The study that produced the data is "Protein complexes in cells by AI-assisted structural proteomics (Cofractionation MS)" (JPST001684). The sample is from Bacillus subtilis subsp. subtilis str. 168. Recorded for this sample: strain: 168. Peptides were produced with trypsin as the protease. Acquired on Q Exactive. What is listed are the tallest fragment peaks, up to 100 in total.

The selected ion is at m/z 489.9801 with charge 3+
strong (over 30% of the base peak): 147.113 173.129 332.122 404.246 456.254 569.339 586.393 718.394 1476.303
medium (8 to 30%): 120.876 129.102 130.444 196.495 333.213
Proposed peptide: RDIAILSLAALLAK - 90%
Modifications: none
Calculated monoisotopic mass: 1466.9184 Da
Share of listed intensity explained: 55%
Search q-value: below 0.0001
Taxon: Bacillus subtilis
Measured neutral mass: 1466.918 Da
Order not fixed by the main ion series: R1-A4, L6-L8, A9-A13
Fragment matches: 456.254 is b4 | 586.393 is y6 | 569.339 is b5 | 147.113 is y1 | 129.102 is y1-H2O